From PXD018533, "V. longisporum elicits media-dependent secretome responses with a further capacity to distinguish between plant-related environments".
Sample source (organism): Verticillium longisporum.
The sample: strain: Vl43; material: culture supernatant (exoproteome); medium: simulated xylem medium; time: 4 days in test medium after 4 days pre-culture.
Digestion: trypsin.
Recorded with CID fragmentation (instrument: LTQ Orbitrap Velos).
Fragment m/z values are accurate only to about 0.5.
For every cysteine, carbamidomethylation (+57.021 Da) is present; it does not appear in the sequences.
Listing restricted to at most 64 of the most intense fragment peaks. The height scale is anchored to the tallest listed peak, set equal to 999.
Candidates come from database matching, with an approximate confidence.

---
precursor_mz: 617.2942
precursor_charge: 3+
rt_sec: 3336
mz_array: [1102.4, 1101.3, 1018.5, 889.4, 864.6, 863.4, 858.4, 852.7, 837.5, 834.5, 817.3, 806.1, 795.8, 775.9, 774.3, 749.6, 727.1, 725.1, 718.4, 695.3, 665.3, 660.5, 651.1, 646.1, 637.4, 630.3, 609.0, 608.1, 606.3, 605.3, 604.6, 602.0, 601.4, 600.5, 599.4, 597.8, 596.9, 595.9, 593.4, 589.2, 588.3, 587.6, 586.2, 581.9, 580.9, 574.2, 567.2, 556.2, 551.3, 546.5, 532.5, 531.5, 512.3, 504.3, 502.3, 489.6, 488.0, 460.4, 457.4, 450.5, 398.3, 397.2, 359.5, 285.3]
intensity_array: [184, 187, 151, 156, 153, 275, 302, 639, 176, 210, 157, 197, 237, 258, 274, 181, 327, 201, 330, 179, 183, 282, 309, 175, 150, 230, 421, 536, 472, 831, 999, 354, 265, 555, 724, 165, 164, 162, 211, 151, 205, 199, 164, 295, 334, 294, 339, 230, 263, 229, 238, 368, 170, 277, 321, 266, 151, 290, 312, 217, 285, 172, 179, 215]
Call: VGQLNCWENMNPFLK
How sure: good
Elemental formula: C82H124N22O23S2
Theoretical neutral mass: 1848.8651 Da
Precursor mass error: -2.3 ppm
Matched intensity: 18%
Cleavages seen: 9 of 14
Ion assignments:
285.3,b3
398.3,b4
504.3,y4
512.3,b5
551.3,b9++
727.1,y11++
795.8,b13++
852.7,b14++
858.4,b7
863.4,y7
1101.3,b9